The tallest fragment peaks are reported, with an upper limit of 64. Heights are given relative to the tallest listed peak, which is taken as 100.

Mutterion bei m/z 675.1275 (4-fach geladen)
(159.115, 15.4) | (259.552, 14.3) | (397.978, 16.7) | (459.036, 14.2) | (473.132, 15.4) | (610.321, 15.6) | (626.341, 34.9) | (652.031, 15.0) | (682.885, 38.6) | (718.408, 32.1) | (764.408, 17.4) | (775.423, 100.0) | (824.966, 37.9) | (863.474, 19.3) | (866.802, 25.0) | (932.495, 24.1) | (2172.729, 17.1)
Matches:
1. VSGGLHGVGVSVVNALSEYLEVTVRR: 0.90
Mods: none | Chemical formula: C118H197N35O37 | Monoisotopic mass: 2696.4610 Da | Error: +7.4 ppm | Bonds covered: 8 of 25 | From protein: DNA gyrase subunit B (gyrB, A0A4V0YQB4) | Measured neutral mass: 2696.481 Da | Stretches of unproven order: S2-G9, S11-V12, S17-R26
Labelled peaks:
159.115: a2
626.341: y10++
682.885: y11++
718.408: y12++
764.408: b9
775.423: y13++
824.966: y14++
863.474: b10
866.802: y25+++
932.495: b11-H2O

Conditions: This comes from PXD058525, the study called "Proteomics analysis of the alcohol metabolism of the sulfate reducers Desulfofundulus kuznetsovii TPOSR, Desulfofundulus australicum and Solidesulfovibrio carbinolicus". Sample conditions: material: cells; genotype: wild type; treatment: electron donor: ethanol; dose: 20 mM; medium: sulfate basal medium with cobalt and vitamin B12; time: mid-exponential phase. The proteins were cleaved with trypsin. MS/MS on Orbitrap Exploris 480, fragmentation by HCD.